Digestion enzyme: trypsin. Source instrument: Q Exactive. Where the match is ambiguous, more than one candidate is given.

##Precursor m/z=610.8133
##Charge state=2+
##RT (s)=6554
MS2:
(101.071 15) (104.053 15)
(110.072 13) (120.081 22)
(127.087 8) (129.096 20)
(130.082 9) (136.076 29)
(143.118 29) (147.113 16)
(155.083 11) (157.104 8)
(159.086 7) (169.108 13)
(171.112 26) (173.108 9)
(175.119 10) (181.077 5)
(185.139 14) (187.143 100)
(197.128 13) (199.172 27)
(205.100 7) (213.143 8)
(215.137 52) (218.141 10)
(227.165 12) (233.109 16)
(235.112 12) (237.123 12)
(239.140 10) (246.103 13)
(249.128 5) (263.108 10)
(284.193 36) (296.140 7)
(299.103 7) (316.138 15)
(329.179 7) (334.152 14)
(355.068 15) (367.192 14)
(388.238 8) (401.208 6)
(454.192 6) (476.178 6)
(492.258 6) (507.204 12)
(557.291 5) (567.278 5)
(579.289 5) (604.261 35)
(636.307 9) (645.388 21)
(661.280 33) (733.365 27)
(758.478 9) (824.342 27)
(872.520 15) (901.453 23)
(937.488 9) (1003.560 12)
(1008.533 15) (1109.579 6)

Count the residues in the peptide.
12 amino acid residues.

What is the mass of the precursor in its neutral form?
The calculation (m/z − 1.00728) × 2 returns 1219.612 Da.

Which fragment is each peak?
y1 +K = 147.113, y5 = 507.204, y6 +P = 604.261, y7 +G = 661.280, y8 +Y = 824.342, b2 +GI = 171.112, a2 = 143.118, imm Y = 136.076

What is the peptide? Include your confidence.
  GILLYGPPGC(mmts)GK - 99%
Looks chimeric with: TLMNLGSLAVAK/2 at m/z 609.35, with b2 = 215.137, y7 = 645.388, y8 = 758.478, y9 = 872.520, y10 = 1003.560